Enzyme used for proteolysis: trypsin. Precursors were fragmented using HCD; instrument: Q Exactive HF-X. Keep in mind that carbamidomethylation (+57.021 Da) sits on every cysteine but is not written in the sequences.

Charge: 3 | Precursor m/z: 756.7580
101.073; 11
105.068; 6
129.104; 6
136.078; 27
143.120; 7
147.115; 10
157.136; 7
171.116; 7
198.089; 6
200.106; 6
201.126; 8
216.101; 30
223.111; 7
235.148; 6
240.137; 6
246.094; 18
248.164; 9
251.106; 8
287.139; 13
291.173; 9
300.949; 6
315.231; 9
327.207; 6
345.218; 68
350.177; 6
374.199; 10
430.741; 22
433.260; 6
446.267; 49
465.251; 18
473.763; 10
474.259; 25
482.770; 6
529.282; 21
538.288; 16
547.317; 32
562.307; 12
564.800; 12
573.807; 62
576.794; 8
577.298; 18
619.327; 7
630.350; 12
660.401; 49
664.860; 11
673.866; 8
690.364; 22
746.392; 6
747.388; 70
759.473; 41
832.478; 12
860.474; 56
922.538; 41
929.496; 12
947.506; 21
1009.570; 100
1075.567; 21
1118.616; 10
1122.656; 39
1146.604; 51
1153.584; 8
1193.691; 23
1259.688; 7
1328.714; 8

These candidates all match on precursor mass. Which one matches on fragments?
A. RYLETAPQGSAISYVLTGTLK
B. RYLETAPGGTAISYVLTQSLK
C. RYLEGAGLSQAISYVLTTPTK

Option C, RYLEGAGLSQAISYVLTTPTK.

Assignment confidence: high, 99%
Peak annotations: 1009.570 = y9, 747.388 = b7, 345.218 = y3, 573.807 = b11++, 860.474 = b8, 1146.604 = b11, 446.267 = y4, 660.401 = y6, 759.473 = y7, 922.538 = y8, 1122.656 = y10, 547.317 = y5, 216.101 = int(SQ), 136.078 = Y immonium, 474.259 = b9++, 1193.691 = y11, 430.741 = b8++, 690.364 = b6, 529.282 = b10-H2O++, 1075.567 = b10, 947.506 = b9, 465.251 = b9-H2O++, 538.288 = b10++, 287.139 = int(SQA), 929.496 = b9-H2O, 562.307 = b4, 832.478 = a8, 564.800 = b11-H2O++, 630.350 = b12++, 101.073 = Q immonium, 664.860 = b13-H2O++, 147.115 = y1, 1118.616 = a11, 374.199 = b7++, 248.164 = y2, 673.866 = b13++, 201.126 = int(LS), 1328.714 = b13-H2O, 251.106 = int(SY), 143.120 = int(GL-CO), 1259.688 = b12, 619.327 = b5, 223.111 = int(SY-CO), 171.116 = int(GL), 746.392 = b14-H2O++, 327.207 = y3-H2O, 350.177 = int(SYV), 200.106 = int(QA), 433.260 = b3, 129.104 = y1-H2O, 198.089 = int(SQ-H2O)